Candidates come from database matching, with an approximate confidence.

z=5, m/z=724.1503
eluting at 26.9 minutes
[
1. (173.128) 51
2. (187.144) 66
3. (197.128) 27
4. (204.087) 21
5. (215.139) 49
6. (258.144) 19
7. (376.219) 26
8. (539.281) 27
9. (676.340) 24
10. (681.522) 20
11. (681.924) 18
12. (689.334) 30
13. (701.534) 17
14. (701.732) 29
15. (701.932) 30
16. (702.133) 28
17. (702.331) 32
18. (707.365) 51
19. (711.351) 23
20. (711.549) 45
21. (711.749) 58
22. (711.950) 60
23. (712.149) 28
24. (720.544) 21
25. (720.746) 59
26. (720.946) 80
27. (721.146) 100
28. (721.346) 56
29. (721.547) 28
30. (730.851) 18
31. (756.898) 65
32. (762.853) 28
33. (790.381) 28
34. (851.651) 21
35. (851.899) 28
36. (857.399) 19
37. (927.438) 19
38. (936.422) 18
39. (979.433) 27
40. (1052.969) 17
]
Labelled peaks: a2 = 187.14, b2-H2O = 197.13, b2 = 215.14, y2-NH3 = 258.14, y3 = 376.22, y4 = 539.28, y5 = 676.34, y11²⁺ = 689.33, y29⁵⁺ = 701.53, y29⁵⁺+i = 701.73, y29⁵⁺+2i = 701.93, y29⁵⁺+3i = 702.13, b12²⁺ = 707.37, parent-CH4SO⁵⁺ = 711.35, parent-CH4SO⁵⁺+i = 711.55, parent-CH4SO⁵⁺+2i = 711.75, parent-CH4SO⁵⁺+3i = 711.95, parent-H2O⁵⁺ = 720.54, parent-NH3⁵⁺ = 720.75, parent-NH3⁵⁺+i = 720.95, parent-NH3⁵⁺+2i = 721.15, parent-NH3⁵⁺+3i = 721.35, y12-CH4SO²⁺ = 730.85, b13²⁺ = 756.90, y12²⁺ = 762.85, y6 = 790.38, y7 = 927.44, y16²⁺ = 979.43, y17²⁺ = 1052.97
Leading candidate: LTVDKSRWQQGNVFSC[+57.0215]SVM[+15.9949]HEALHNHYTQK (confidence 0.90)
Formula: C156H238N48O48S2
Calculated mass: 3615.7100 Da
Backbone bonds with an ion: 12 of 29

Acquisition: Protease used: trypsin. Peptides were fragmented with HCD.